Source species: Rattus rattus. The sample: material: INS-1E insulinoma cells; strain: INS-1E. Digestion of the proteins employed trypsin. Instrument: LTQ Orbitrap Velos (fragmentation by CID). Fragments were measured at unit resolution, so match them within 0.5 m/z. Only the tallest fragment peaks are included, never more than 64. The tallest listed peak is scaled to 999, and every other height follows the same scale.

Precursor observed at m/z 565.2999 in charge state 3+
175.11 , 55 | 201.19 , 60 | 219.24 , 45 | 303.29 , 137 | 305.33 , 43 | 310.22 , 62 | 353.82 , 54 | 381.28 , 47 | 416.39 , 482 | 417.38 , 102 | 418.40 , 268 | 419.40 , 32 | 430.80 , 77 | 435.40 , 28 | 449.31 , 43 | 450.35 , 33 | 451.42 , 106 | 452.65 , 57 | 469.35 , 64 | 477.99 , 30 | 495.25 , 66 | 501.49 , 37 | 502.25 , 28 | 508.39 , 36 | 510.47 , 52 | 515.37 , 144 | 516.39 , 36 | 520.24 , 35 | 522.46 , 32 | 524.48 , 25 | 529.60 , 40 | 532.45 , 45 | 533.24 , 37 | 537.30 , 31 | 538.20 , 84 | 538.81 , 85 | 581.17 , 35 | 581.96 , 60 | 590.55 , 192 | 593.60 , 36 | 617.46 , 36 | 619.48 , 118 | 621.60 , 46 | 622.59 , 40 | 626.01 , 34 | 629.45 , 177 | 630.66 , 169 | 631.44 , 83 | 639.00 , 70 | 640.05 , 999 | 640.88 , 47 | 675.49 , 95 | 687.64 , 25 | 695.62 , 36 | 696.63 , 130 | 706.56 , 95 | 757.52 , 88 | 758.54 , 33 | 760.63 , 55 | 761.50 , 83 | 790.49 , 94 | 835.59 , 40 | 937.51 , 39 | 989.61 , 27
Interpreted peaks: 175.11 (y1 +R); 303.29 (y2 +Q); 416.39 (y3 +L); 515.37 (y4 +V); 629.45 (y5 +N); 757.52 (y6 +Q); 510.47 (y8++ +DM(ox)); 639.00 (y10++ +QE); 418.40 (b1 +(itraq8)-L); 675.49 (b3 +QE); 790.49 (b4 +D); 937.51 (b5 +M(ox)); 469.35 (b5++); 590.55 (b7++ +QN); 640.05 (b8++ +V); 696.63 (b9++ +L); 417.38 (y3 isotope); 419.40 (b1 isotope); 516.39 (y4 isotope); 758.54 (y6 isotope)
Suggested sequence: (itraq8)-LQEDM(ox)QNVLQR
Conf.: 0.99
Molecular formula: C63[13C]7H120N21[15N]O24S
Calculated monoisotopic mass: 1692.8772 Da
Intensity explained: 59%
Backbone bonds with an ion: 9 of 10
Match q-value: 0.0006
Measured neutral mass: 1692.878 Da